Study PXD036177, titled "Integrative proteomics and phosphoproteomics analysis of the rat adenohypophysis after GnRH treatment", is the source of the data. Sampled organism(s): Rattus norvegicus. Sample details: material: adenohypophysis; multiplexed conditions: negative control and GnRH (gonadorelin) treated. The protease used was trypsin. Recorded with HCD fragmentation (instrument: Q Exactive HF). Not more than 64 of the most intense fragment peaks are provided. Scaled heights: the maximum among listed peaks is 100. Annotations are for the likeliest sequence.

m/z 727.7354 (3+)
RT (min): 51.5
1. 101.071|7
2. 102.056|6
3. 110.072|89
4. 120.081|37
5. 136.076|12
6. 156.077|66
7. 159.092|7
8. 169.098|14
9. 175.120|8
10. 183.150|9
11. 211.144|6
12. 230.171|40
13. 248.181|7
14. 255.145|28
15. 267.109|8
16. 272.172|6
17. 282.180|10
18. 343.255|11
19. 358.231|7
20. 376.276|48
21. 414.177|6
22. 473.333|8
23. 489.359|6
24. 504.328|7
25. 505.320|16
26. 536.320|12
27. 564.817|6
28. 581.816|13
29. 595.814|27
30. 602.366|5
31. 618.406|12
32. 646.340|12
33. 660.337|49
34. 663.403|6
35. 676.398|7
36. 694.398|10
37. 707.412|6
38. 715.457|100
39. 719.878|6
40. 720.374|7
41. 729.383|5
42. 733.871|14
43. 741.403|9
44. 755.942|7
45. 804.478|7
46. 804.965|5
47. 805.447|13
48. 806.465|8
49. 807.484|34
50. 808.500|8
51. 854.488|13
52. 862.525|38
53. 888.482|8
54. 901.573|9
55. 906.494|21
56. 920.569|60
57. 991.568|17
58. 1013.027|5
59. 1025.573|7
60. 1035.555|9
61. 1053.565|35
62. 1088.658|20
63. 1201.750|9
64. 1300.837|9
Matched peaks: 376.28 (y1 +K(tmt)) | 505.32 (y2 +E) | 618.41 (y3 +L) | 715.46 (y4 +P) | 358.23 (y4^2) | 862.53 (y5 +F) | 991.57 (y6 +E) | 564.82 (y7^2 +H) | 343.26 (b1 +(tmt)-L) | 676.40 (b3 +FW) | 805.45 (b4 +E) | 906.49 (b5 +T) | 1053.57 (b6 +F) | 595.81 (b7^2 +H) | 660.34 (b8^2 +E) | 733.87 (b9^2 +F) | 888.48 (b5-18) | 1035.56 (b6-18) | 1025.57 (a6) | 183.15 (int. PL-28) | 211.14 (int. PL) | 267.11 (int. HE) | 414.18 (int. FHE) | 102.06 (E immonium) | 110.07 (H immonium) | 120.08 (F immonium) | 159.09 (W immonium) | 230.17 (whole tag)
Sequence: (tmt)-LFWETFHEFPLEK(tmt)
Match probability: 99%
Mods: a TMT 6/10/11-plex tag on the N-terminus and a TMT 6/10/11-plex tag on K13
Calculated monoisotopic mass: 2180.1712 Da
Precursor error: +6.0 ppm
Explained intensity: 58%
Protein: Hect domain and RLD 3 (Predicted), isoform CRA_a (Herc3, A6K140)
Residues: 964-976
Precursor neutral mass: 2180.184 Da